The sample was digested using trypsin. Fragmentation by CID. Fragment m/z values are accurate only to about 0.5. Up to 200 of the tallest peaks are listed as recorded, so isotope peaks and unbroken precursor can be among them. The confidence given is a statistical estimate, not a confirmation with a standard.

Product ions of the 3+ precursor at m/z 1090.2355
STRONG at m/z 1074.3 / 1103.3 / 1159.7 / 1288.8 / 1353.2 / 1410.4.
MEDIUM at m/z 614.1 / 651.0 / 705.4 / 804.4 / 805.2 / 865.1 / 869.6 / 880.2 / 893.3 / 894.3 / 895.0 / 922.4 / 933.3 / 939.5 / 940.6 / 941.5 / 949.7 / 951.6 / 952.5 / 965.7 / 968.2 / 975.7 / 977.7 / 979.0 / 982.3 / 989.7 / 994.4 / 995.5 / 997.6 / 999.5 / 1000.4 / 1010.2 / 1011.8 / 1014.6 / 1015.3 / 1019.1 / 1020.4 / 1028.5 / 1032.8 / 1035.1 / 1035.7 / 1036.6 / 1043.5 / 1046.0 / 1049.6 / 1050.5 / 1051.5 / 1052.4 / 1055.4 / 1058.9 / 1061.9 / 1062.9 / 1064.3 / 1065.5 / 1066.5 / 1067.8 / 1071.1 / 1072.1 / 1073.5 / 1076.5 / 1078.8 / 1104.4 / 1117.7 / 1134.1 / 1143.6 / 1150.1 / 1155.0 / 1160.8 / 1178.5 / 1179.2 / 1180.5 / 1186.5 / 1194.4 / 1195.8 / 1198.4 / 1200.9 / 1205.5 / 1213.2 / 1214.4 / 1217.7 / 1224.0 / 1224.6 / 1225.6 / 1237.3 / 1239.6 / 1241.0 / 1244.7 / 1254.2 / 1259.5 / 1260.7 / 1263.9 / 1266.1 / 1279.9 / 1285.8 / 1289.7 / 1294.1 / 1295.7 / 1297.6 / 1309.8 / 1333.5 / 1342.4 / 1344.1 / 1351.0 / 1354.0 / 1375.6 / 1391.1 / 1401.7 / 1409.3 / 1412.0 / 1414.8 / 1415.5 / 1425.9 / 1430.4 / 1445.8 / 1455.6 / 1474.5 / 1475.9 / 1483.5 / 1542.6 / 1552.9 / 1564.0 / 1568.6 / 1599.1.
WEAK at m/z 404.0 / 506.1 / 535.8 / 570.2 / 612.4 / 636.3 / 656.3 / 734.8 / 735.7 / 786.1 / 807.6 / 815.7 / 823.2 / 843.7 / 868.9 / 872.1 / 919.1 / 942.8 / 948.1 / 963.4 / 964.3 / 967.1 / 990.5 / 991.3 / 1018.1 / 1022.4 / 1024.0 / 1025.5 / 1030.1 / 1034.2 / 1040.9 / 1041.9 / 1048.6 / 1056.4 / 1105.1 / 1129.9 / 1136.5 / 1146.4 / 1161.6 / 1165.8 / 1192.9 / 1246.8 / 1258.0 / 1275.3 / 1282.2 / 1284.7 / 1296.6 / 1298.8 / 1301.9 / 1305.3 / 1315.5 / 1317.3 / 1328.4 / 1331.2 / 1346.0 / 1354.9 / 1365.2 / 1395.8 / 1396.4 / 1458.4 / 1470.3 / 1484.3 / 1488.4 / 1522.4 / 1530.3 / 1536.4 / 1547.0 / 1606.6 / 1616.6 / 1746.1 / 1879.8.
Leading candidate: TMAFLEEELPITACGVYTYGKPVPGLVTLR - 0.80
Fragment assignments:
- y9, 951.6
- y14, 1564.0
- y21²⁺, 1103.3
- y23²⁺, 1224.0
- y24²⁺, 1288.8
- y25²⁺, 1353.2
- b12, 1375.6
- y24-H2O²⁺, 1279.9
- y27-H2O²⁺, 1474.5
- b10-H2O, 1143.6
- b21²⁺ or y22²⁺, 1159.7
- y9 M+1, 952.5